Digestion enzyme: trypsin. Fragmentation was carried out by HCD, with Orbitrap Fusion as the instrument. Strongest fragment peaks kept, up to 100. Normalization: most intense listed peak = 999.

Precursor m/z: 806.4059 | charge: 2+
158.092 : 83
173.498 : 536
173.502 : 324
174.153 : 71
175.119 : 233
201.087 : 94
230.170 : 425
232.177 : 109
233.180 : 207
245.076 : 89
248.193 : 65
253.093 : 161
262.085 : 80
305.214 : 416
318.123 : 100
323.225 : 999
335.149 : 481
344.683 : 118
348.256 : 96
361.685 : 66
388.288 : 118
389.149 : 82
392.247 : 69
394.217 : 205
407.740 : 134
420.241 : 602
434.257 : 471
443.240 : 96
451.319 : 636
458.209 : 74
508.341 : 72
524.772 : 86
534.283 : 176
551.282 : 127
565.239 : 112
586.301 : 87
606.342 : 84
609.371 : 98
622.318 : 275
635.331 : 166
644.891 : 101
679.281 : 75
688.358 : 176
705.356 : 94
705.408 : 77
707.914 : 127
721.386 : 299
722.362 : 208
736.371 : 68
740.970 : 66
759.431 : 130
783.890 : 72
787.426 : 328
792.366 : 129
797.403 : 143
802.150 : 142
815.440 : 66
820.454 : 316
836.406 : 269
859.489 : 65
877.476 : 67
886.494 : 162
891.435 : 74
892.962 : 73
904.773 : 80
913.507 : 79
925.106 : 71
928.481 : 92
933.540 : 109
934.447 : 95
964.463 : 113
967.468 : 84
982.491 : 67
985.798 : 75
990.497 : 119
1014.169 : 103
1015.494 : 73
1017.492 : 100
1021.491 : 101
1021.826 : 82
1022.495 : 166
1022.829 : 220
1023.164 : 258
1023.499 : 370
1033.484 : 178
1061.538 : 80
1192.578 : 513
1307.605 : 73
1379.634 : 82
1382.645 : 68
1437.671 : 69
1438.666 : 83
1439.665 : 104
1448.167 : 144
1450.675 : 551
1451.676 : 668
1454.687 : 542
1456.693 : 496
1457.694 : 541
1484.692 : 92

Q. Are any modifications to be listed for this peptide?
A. Yes, specifically a TMTpro tag on the N-terminus and carbamidomethylation on C10.

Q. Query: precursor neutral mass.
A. 1610.797 Da. Working: subtract the proton mass 1.00728 from the m/z, then multiply by 2.

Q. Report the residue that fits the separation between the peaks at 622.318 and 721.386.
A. Difference 99.068, in line with valine (V) (residue mass 99.068).

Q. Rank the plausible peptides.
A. [+304.2071]-DMAVVLNTEC[+57.0215]R (very likely)

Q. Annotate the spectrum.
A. y1-NH3 158.092, y1 175.119, cleaved tag 305.214, y2-NH3 318.123, y2 335.149, a1 392.247, b1 420.241, b2 551.282, y4 565.239, b3 622.318, y5 679.281, b4 721.386, y6 792.366, precursor-H2O 2+ 797.403, b5 820.454, y7 891.435, b6 933.540, y8 990.497, y9 1061.538, y10 1192.578

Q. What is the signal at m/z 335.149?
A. At m/z 335.149 the ion is y2, which denotes the last 2 residues (CR), charge 1+.

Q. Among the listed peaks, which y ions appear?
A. y1, y2, y4, y5, y6, y7, y8, y9 and y10.